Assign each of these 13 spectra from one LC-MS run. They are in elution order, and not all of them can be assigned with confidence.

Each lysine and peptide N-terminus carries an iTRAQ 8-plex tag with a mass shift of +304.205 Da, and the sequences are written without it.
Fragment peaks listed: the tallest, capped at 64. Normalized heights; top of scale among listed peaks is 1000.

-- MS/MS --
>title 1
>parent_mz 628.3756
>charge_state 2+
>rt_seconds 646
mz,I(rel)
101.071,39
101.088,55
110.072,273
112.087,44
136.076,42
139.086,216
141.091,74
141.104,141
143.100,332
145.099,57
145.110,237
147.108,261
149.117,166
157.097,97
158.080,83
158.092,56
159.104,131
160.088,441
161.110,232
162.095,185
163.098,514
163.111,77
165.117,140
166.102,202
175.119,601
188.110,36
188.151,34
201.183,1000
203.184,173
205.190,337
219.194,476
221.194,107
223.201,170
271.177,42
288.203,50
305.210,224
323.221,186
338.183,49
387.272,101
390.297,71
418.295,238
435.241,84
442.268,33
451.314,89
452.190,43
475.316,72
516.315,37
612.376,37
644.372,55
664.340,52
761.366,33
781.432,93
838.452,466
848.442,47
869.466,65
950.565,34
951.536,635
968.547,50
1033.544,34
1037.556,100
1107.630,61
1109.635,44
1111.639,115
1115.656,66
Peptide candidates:
#1 IGHQEVIR	99%
Mass error: +1.2 ppm
Species: Acanthochromis polyacanthus
Observed mass: 1254.737 Da
Matched peaks: 101.071 (imm(Q)) | 110.072 (imm(H)) | 112.087 (imm(R-NH3)) | 158.092 (y1-NH3) | 175.119 (y1) | 271.177 (y2-NH3) | 288.203 (y2) | 305.210 (cleaved tag) | 387.272 (y3) | 390.297 (a1) | 418.295 (b1) | 435.241 (b5^2+) | 452.190 (internal GHQE) | 475.316 (b2) | 516.315 (y4) | 612.376 (b3) | 644.372 (y5) | 781.432 (y6) | 838.452 (y7) | 869.466 (b5) | 968.547 (b6)

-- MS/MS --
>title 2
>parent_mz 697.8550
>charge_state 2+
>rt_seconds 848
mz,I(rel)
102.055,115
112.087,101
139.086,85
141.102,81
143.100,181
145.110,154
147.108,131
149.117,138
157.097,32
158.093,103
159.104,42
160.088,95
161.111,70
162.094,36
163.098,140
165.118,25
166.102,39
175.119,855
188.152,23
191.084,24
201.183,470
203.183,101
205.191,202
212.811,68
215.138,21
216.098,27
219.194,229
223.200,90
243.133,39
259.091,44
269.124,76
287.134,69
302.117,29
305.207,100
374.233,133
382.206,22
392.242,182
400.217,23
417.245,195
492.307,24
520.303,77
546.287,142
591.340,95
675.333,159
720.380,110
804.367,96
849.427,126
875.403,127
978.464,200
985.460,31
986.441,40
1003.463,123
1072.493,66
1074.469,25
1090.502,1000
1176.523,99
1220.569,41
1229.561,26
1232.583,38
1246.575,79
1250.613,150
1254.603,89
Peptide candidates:
#1 SQAEEELER	99%
Mass error: -2.7 ppm
Observed mass: 1393.695 Da
Matched peaks: 102.055 (imm(E)) | 112.087 (imm(R-NH3)) | 158.093 (y1-NH3) | 175.119 (y1) | 287.134 (y2-NH3) | 392.242 (b1) | 400.217 (y3-NH3) | 417.245 (y3) | 492.307 (a2) | 520.303 (b2) | 546.287 (y4) | 591.340 (b3) | 675.333 (y5) | 720.380 (b4) | 804.367 (y6) | 849.427 (b5) | 875.403 (y7) | 978.464 (b6) | 985.460 (y8-H2O) | 986.441 (y8-NH3) | 1003.463 (y8)

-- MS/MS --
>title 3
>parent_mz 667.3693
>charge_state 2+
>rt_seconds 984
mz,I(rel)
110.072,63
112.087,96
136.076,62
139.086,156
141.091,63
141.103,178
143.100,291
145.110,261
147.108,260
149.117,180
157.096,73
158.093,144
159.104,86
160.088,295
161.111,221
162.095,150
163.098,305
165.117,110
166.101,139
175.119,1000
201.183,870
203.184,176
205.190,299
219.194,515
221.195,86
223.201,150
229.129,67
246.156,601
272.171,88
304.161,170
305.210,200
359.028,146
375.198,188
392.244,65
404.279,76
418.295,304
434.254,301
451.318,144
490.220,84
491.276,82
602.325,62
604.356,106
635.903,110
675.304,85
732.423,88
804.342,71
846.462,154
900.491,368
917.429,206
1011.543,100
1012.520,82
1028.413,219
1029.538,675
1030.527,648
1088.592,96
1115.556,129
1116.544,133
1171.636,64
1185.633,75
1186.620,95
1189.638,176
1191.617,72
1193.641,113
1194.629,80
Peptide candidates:
#1 EGLQNIEAR	99%
Mass error: -4.8 ppm
Species: Acanthochromis polyacanthus
Observed mass: 1332.724 Da
Matched peaks: 112.087 (imm(R-NH3)) | 158.093 (y1-NH3) | 175.119 (y1) | 229.129 (y2-NH3) | 246.156 (y2) | 305.210 (cleaved tag) | 375.198 (y3) | 434.254 (b1) | 491.276 (b2) | 602.325 (y5) | 604.356 (b3) | 732.423 (b4) | 846.462 (b5) | 900.491 (y8) | 1088.592 (b7)

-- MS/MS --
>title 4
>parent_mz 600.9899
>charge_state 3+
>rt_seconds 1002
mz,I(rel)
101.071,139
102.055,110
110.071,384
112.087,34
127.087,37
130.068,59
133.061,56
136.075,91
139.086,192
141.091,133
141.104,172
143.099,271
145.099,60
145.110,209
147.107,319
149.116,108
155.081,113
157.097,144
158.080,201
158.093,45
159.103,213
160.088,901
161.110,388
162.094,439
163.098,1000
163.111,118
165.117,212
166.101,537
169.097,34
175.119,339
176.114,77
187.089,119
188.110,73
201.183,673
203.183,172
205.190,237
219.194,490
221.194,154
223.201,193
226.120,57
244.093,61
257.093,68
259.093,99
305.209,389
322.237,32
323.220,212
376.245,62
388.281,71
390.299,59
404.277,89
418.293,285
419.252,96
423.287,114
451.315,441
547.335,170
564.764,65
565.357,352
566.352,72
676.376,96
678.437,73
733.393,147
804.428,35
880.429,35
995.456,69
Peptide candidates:
#1 IEEGM(ox)DQINK	90%
Mass error: -3.9 ppm
Observed mass: 1799.948 Da
Matched peaks: 101.071 (imm(Q)) | 102.055 (imm(E)) | 305.209 (cleaved tag) | 390.299 (a1) | 418.293 (b1) | 451.315 (y1) | 547.335 (b2) | 565.357 (y2) | 676.376 (b3) | 678.437 (y3) | 733.393 (b4) | 880.429 (b5) | 995.456 (b6)

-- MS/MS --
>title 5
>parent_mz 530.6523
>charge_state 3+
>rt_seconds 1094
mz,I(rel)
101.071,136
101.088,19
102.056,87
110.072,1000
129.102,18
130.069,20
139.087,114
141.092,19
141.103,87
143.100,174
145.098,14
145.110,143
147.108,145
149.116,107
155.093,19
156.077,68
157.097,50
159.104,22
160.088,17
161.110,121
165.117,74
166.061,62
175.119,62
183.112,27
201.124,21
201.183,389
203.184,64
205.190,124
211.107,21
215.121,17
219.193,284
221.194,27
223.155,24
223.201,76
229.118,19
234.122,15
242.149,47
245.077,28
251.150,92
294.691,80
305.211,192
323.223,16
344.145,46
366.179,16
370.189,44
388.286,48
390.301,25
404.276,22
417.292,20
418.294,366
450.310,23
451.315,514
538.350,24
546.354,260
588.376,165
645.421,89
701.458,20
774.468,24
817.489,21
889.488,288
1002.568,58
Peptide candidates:
#1 IQVEDLHK	99%
Mass error: -3.0 ppm
Observed mass: 1588.935 Da
Matched peaks: 101.071 (imm(Q)) | 102.056 (imm(E)) | 110.072 (imm(H)) | 201.124 (internal VE-CO) | 211.107 (internal VE-H2O) | 223.155 (internal LH-CO) | 229.118 (internal VE) | 245.077 (internal ED) | 251.150 (internal LH) | 294.691 (y2^2+) | 305.211 (cleaved tag) | 344.145 (internal VED) | 390.301 (a1) | 418.294 (b1) | 451.315 (y1) | 546.354 (b2) | 588.376 (y2) | 645.421 (b3) | 701.458 (y3) | 774.468 (b4) | 889.488 (b5) | 1002.568 (b6)

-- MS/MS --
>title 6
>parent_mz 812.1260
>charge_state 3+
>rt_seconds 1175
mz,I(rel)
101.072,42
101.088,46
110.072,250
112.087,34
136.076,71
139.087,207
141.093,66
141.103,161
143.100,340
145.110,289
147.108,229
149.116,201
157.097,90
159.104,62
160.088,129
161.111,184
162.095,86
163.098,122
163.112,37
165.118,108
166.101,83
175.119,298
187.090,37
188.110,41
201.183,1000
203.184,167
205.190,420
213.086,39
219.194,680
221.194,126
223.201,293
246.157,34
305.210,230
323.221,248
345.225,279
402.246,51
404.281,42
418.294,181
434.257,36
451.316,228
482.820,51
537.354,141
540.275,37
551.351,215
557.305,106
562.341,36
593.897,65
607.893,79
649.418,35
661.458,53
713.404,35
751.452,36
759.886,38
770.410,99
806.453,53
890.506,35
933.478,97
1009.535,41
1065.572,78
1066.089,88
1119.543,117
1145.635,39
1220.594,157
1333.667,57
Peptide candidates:
#1 IKNHLTGEYGGVPDVAR	99%
Mass error: -1.1 ppm
Observed mass: 2433.356 Da
Matched peaks: 110.072 (imm(H)) | 112.087 (imm(R-NH3)) | 136.076 (imm(Y)) | 175.119 (y1) | 246.157 (y2) | 345.225 (y3) | 418.294 (b1) | 482.820 (b3^2+) | 540.275 (y5-NH3) | 551.351 (b4^2+) | 557.305 (y5) | 607.893 (b5^2+) | 649.418 (b6-H2O^2+) | 713.404 (y7) | 751.452 (b8^2+) | 770.410 (y8) | 806.453 (precursor-NH3^3+) | 933.478 (y9) | 1119.543 (y11) | 1220.594 (y12) | 1333.667 (y13)

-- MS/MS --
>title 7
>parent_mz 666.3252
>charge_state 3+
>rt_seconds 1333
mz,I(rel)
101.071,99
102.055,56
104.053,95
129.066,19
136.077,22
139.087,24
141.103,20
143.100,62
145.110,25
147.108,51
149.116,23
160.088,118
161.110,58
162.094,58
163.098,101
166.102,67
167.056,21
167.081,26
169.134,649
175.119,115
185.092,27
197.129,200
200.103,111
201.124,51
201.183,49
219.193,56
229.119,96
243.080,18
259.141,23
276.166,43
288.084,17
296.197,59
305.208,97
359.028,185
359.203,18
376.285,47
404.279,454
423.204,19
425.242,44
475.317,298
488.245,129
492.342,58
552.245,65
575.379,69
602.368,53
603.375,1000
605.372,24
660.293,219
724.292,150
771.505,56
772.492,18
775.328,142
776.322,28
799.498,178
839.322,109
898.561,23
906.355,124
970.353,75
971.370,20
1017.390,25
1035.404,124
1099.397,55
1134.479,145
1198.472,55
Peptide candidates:
#1 VAQPVVEMDGDEM(ox)TR	99%
Mass error: -0.5 ppm
Species: Acanthochromis polyacanthus
Observed mass: 1995.954 Da
Matched peaks: 101.071 (imm(Q)) | 102.055 (imm(E)) | 104.053 (imm(M)) | 169.134 (internal PV-CO) | 175.119 (y1) | 197.129 (internal PV) | 200.103 (internal AQ) | 201.124 (internal VE-CO) | 229.119 (internal VE) | 259.141 (y2-NH3) | 276.166 (y2) | 288.084 (internal DGD) | 296.197 (internal PVV) | 359.203 (y3-CH4SO) | 376.285 (a1) | 404.279 (b1) | 423.204 (y3) | 425.242 (internal PVVE) | 475.317 (b2) | 488.245 (y4-CH4SO) | 552.245 (y4) | 575.379 (a3) | 603.375 (b3) | 660.293 (y6-CH4SO) | 724.292 (y6) | 771.505 (a5) | 799.498 (b5) | 839.322 (y7) | 898.561 (b6) | 906.355 (y8-CH4SO) | 970.353 (y8) | 1035.404 (y9-CH4SO) | 1099.397 (y9) | 1134.479 (y10-CH4SO) | 1198.472 (y10)

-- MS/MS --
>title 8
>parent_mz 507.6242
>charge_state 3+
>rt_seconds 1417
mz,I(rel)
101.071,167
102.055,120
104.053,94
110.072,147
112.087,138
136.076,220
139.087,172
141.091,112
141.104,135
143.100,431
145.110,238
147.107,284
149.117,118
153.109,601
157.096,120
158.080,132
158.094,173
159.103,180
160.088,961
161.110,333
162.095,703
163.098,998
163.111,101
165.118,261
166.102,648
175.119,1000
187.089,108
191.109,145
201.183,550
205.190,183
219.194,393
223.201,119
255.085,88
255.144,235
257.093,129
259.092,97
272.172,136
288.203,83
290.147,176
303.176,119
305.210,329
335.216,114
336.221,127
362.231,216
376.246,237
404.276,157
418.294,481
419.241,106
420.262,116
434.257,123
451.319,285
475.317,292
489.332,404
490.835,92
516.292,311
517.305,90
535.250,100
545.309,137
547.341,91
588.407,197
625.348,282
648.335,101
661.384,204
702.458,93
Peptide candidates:
#1 EVGAIVITGSDR	80%
Observed mass: 1519.851 Da
Matched peaks: 102.055 (imm(E)) | 112.087 (imm(R-NH3)) | 158.094 (y1-NH3) | 175.119 (y1) | 290.147 (y2) | 434.257 (b1) | 535.250 (y5) | 648.335 (y6) | 661.384 (b4)

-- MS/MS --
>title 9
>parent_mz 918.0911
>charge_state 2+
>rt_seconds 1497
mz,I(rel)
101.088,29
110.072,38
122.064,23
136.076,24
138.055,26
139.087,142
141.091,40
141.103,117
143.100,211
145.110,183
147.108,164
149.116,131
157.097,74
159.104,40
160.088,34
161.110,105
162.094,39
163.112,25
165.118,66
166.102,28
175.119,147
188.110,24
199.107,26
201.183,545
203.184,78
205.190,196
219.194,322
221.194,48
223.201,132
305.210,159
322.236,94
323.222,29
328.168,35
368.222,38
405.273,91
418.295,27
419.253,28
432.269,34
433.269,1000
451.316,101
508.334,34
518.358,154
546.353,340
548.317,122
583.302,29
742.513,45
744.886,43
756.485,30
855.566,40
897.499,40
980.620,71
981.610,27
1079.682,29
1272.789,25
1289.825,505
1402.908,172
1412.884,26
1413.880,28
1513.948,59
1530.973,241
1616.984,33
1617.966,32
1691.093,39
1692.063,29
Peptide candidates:
#1 QLPLVKPYLR	99%
Mass error: +1.2 ppm
Observed mass: 1834.168 Da
Matched peaks: 136.076 (imm(Y)) | 175.119 (y1) | 305.210 (cleaved tag) | 405.273 (a1) | 433.269 (b1) | 518.358 (a2) | 546.353 (b2) | 548.317 (y4) | 742.513 (internal PLVK) | 756.485 (b4) | 855.566 (b5) | 980.620 (y5) | 1079.682 (y6) | 1272.789 (y8-NH3) | 1289.825 (y8) | 1402.908 (y9)

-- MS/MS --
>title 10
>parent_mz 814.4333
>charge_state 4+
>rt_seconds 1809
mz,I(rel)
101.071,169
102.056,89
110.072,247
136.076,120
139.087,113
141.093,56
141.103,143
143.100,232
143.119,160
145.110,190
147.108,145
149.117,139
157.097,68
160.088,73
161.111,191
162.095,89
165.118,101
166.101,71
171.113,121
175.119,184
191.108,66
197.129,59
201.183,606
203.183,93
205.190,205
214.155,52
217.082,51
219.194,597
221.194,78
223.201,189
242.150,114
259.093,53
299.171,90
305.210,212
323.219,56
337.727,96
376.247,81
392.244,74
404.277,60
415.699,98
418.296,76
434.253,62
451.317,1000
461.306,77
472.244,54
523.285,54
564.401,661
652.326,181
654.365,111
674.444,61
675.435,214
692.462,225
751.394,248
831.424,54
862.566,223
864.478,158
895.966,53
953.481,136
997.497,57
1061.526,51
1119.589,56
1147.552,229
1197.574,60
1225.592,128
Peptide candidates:
#1 SMEVILSSRPQEEDSEGDVGLQLK	99%
Mass error: +2.4 ppm
Species: Acanthochromis polyacanthus
Observed mass: 3253.704 Da
Matched peaks: 101.071 (imm(Q)) | 102.056 (imm(E)) | 299.171 (internal GLQ) | 305.210 (cleaved tag) | 392.244 (b1) | 451.317 (y1) | 523.285 (b2) | 564.401 (y2) | 652.326 (b3) | 654.365 (b9^2+) | 675.435 (y3-NH3) | 692.462 (y3) | 751.394 (b4) | 862.566 (y5) | 864.478 (b5) | 895.966 (b13^2+) | 953.481 (b14^2+) | 1061.526 (b16^2+) | 1147.552 (b18^2+) | 1225.592 (b20^2+)

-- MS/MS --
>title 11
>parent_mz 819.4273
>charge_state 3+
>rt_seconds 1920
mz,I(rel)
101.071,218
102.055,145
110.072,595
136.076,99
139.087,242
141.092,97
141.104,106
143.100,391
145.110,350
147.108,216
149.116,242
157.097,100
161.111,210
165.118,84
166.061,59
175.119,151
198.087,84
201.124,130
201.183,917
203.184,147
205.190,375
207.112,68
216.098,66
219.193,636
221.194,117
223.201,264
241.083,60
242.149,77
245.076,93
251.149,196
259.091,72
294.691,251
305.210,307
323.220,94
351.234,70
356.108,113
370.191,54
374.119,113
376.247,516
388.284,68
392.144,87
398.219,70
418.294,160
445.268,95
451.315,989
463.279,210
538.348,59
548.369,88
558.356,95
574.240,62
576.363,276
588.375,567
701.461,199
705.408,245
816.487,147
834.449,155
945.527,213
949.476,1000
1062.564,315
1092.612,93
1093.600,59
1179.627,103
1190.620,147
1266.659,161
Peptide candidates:
#1 ASIEEDIQSSFEDLHK	99%
Mass error: -3.7 ppm
Species: Acanthochromis polyacanthus
Observed mass: 2455.260 Da
Matched peaks: 101.071 (imm(Q)) | 102.055 (imm(E)) | 110.072 (imm(H)) | 198.087 (internal QS-H2O) | 201.124 (internal SI) | 216.098 (internal QS) | 241.083 (internal EE-H2O) | 242.149 (internal IQ) | 245.076 (internal ED) | 251.149 (internal LH) | 259.091 (internal EE) | 294.691 (y2^2+) | 305.210 (cleaved tag) | 351.234 (y3^2+) | 356.108 (internal EED-H2O) | 374.119 (internal EED) | 376.247 (b1) | 392.144 (internal FED) | 445.268 (b2-H2O) | 451.315 (y1) | 463.279 (b2) | 548.369 (a3) | 558.356 (b3-H2O) | 576.363 (b3) | 588.375 (y2) | 701.461 (y3) | 705.408 (b4) | 816.487 (y4) | 834.449 (b5) | 945.527 (y5) | 949.476 (b6) | 1062.564 (b7) | 1179.627 (y7) | 1190.620 (b8) | 1266.659 (y8)

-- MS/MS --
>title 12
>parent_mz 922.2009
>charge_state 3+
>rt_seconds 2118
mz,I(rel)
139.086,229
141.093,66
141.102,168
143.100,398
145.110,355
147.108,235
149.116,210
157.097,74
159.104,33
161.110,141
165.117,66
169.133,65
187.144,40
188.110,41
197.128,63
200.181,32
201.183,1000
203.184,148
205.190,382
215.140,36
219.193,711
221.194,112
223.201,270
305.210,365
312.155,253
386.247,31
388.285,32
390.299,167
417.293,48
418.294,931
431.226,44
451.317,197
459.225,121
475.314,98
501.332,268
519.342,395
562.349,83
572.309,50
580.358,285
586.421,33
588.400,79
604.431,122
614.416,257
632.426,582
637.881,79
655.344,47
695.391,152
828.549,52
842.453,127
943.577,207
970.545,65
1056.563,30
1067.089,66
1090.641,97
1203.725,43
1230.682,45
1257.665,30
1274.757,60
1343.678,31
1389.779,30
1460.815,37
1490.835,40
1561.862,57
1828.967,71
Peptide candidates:
#1 ITLPVDFITADKFDEK	99%
Mass error: -0.6 ppm
Observed mass: 2763.581 Da
Matched peaks: 169.133 (internal PV-CO) | 187.144 (internal TL-CO) | 197.128 (internal PV) | 215.140 (internal TL) | 305.210 (cleaved tag) | 312.155 (internal PVD) | 390.299 (a1) | 418.294 (b1) | 451.317 (y1) | 459.225 (internal PVDF) | 501.332 (b2-H2O) | 519.342 (b2) | 562.349 (y2-H2O) | 572.309 (internal PVDFI) | 580.358 (y2) | 604.431 (a3) | 614.416 (b3-H2O) | 632.426 (b3) | 637.881 (y5^2+) | 695.391 (y3) | 828.549 (b5) | 842.453 (y4) | 943.577 (b6) | 1067.089 (y13^2+) | 1090.641 (b7) | 1203.725 (b8) | 1274.757 (y5) | 1389.779 (y6) | 1460.815 (y7) | 1490.835 (b11) | 1561.862 (y8)

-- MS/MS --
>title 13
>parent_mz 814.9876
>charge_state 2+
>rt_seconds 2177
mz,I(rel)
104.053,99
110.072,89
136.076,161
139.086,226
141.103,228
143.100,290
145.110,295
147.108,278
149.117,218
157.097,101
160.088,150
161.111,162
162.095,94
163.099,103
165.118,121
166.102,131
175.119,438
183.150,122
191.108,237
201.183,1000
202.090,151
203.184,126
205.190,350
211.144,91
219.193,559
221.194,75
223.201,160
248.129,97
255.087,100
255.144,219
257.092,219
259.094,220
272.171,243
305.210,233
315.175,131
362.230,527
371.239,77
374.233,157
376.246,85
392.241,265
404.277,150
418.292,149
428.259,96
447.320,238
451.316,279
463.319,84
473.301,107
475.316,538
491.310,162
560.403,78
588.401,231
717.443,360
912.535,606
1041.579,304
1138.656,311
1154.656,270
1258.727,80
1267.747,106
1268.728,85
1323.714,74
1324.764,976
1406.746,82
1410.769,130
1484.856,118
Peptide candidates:
#1 GLIEPISMIVPR	99%
Mass error: -1.9 ppm
Species: Acanthochromis polyacanthus
Observed mass: 1627.961 Da
Matched peaks: 104.053 (imm(M)) | 175.119 (y1) | 255.144 (y2-NH3) | 272.171 (y2) | 305.210 (cleaved tag) | 362.230 (b1) | 371.239 (y3) | 447.320 (a2) | 475.316 (b2) | 560.403 (a3) | 588.401 (b3) | 717.443 (b4) | 912.535 (y8) | 1041.579 (y9) | 1154.656 (y10) | 1258.727 (b9) | 1267.747 (y11)

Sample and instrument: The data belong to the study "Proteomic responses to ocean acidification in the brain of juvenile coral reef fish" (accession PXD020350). The material is from Acanthochromis polyacanthus. The sample: material: whole brain; time: juvenile, 5 weeks old; extract: protein, tryptic peptides, SCX fractionated; mixed channels: control and elevated CO2 (short-term, long-term, inter-generational) for sensitive and tolerant parental phenotypes. Digestion: trypsin. Tandem mass spectra were obtained on Q Exactive HF.